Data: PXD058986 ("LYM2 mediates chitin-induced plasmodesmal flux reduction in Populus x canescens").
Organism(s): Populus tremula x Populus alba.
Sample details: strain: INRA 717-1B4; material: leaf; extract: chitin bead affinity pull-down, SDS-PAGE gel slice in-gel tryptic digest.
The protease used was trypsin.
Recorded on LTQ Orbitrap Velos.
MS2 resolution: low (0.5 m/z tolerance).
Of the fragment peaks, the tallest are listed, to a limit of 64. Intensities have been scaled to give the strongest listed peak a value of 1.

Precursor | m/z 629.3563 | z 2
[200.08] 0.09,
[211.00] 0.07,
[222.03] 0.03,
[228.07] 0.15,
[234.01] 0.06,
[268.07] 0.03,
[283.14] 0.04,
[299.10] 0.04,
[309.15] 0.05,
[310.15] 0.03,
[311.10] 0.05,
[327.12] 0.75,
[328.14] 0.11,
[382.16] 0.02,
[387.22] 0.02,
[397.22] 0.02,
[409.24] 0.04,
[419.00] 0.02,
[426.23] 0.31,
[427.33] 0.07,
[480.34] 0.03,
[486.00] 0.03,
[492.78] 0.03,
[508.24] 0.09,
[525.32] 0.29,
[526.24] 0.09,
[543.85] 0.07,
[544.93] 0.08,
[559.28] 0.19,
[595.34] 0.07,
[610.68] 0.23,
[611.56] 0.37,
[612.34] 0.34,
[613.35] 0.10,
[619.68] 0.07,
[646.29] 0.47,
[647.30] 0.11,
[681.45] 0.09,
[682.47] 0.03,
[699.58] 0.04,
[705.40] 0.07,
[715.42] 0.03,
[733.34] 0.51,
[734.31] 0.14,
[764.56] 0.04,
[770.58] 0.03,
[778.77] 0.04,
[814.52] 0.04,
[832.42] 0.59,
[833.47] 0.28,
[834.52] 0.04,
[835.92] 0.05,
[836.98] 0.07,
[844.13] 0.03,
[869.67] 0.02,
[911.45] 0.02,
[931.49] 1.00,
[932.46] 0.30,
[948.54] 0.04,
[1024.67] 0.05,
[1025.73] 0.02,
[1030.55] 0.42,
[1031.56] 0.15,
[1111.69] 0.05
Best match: NLVVVSSPDLSK - 99%
Modifications: none
Elemental formula: C55H96N14O19
Precursor mass error: +0.3 ppm
Cleavages seen: 9 of 11
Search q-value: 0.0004
Measured neutral mass: 1256.698 Da
Peak annotations: {"a2": 200.08, "b2-NH3": 211.00, "b2": 228.07, "y2": 234.01, "a3": 299.10, "b3-H2O": 309.15, "b3": 327.12, "b4-NH3": 409.24, "b4": 426.23, "b4 M+1": 427.33, "b5-NH3": 508.24, "b5": 525.32, "b5 M+1": 526.24, "y5": 559.28, "b6-NH3": 595.34, "y6": 646.29, "y6 M+1": 647.30, "b7-H2O": 681.45, "y7-H2O": 715.42, "y7": 733.34, "y7 M+1": 734.31, "y8": 832.42, "y8 M+1": 833.47, "b9": 911.45, "y9": 931.49, "y9 M+1": 932.46, "b10": 1024.67, "b10 M+1": 1025.73, "y10": 1030.55, "y10 M+1": 1031.56, "b11": 1111.69}